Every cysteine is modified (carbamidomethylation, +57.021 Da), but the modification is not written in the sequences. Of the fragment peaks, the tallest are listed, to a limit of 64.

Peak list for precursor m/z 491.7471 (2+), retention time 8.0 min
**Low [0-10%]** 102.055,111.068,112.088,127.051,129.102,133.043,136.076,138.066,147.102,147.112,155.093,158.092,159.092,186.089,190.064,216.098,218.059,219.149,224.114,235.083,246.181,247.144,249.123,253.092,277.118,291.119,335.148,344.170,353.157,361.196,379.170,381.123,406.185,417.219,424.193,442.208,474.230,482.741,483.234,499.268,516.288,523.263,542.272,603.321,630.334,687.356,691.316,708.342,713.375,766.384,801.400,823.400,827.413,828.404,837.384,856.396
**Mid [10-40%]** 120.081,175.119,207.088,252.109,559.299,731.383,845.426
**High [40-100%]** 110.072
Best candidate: HNTAPTWR (prob. 99%)
Calculated monoisotopic mass: 981.4781 Da
Error: +1.6 ppm
Share of listed intensity explained: 65%
Bond coverage: 6 of 7
Source protein: Uncharacterized protein (CHLRE_06g261900v5, A8HXB8)
Position in protein: 171-178
Protein's organism: Chlamydomonas reinhardtii
Observed mass: 981.480 Da
Order not shown by the fragments: P5-T6
Peaks accounted for:
mz,ion
110.072,immonium H
845.426,y7
252.109,b2
731.383,y6
175.119,y1
559.299,y4
235.083,b2-17
630.334,y5
542.272,y4-17
828.404,y7-17
159.092,immonium W
344.170,y2-17
483.234,precursor-17(2+)
224.114,a2
713.375,y6-18
353.157,b3
482.741,precursor-18(2+)
827.413,y7-18
158.092,y1-17
216.098,int NT
361.196,y2
406.185,b4-18
112.088,immonium R-17
424.193,b4
335.148,b3-18

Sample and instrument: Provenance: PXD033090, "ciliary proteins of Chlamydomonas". Sample species: Chlamydomonas reinhardtii. Sample conditions: strain: 21gr (CC-1690, mt+); genotype: wild type; material: cilia. Proteins were digested with trypsin. MS instrument: Q Exactive HF | fragmentation: HCD.